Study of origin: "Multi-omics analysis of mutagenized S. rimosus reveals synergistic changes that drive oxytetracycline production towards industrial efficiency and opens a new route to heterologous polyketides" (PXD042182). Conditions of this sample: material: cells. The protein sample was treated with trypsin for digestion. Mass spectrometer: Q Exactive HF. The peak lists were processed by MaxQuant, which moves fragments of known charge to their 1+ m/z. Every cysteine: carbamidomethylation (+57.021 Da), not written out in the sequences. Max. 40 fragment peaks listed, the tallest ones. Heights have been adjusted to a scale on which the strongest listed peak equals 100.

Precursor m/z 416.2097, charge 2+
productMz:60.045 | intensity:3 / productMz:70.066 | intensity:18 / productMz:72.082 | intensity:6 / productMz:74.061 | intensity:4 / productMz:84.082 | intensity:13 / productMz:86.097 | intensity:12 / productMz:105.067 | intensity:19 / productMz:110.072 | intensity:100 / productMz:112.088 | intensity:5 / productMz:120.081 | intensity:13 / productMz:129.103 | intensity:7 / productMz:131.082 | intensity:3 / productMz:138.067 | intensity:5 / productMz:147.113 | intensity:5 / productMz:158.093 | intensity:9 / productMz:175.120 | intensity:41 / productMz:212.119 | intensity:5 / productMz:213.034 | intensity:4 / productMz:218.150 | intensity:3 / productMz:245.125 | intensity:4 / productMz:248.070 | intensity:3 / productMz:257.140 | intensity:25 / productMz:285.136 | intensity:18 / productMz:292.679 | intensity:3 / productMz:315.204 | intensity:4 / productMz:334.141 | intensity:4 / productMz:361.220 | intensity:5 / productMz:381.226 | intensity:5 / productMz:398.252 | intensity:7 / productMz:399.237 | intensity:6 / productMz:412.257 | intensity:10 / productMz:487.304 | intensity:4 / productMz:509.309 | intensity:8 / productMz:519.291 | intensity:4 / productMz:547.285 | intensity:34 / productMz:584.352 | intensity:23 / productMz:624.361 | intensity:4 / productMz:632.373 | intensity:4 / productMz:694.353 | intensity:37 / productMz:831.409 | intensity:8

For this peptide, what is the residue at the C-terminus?
Arginine, symbol R.

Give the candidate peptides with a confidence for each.
HFGEVSR
Confidence in the match: 95%

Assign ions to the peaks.
60.045	imm S
72.082	imm V
110.072	imm H
112.088	imm R-NH3
120.081	imm F
158.093	y1-NH3
175.120	y1
245.125	y2-NH3
257.140	a2
285.136	b2
334.141	FGE internal
361.220	y3
547.285	y5
694.353	y6
831.409	precursor

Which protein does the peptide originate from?
L-cysteine:1D-myo-inositol 2-amino-2-deoxy-alpha-D-glucopyranoside ligase (mshC, A0ABY3Z9M7), residues 165 to 171.

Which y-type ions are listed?
y1, y3, y5 and y6.

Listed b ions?
b2.

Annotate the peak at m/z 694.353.
Peak at m/z 694.353, assigned y6: the last 6 residues (FGEVSR), charge 1+.